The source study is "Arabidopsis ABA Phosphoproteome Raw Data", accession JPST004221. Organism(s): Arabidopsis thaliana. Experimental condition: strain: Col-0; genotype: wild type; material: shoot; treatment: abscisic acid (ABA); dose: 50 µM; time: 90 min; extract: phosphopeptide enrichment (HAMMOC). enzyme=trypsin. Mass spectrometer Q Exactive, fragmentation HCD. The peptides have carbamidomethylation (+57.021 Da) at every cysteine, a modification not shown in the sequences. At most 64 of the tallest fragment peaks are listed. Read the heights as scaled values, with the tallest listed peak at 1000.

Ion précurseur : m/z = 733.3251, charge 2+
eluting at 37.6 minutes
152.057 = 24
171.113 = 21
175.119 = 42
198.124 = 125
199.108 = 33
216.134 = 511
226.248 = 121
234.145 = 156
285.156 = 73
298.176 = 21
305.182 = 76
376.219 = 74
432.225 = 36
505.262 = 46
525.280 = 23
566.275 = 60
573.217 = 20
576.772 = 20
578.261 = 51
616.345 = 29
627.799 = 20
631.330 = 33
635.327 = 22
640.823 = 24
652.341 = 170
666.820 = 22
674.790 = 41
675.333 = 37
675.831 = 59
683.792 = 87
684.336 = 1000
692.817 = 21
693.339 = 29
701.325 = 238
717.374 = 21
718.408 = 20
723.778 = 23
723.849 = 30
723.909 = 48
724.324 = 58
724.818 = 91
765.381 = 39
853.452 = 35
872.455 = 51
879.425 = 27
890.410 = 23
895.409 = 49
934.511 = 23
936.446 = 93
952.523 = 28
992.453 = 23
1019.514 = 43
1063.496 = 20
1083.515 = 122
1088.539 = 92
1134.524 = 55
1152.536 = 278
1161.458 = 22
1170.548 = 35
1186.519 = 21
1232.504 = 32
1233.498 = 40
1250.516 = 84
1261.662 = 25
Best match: SKS[Phospho]FGNLM[Oxidation]EAASK [near certain, 99%]
Molecular formula: C58H97N16O24PS | Theoretical neutral mass: 1464.6320 Da | Error: +2.5 ppm | Cleavages seen: 9 of 12 | Neutral mass: 1464.636 Da | Residues the ladder does not order: S1-K2, L7-M8, S12-K13
Peak identities: b2-H2O (198.12), b2-NH3 (199.11), b2 (216.13), y2 (234.15), b3-H3PO4 (285.16), y3 (305.18), y4 (376.22), b4-H3PO4 (432.23), y5 (505.26), y11-H3PO4(2+) (576.77), y12-H3PO4(2+) (640.82), prec-H3PO4(2+) (684.34), prec-CH4SO(2+) (701.33), prec-H2O(2+) (724.32), prec-NH3(2+) (724.82), y7 (765.38), y8 (879.43), y9 (936.45), b9-H3PO4 (992.45), y10-CH4SO (1019.51), b10-H3PO4 (1063.50), y10 (1083.52), b11-H3PO4 (1134.52), y11-H3PO4 (1152.54), b10 (1161.46), y11-CH4SO (1186.52), b11 (1232.50), y11-NH3 (1233.50), y11 (1250.52)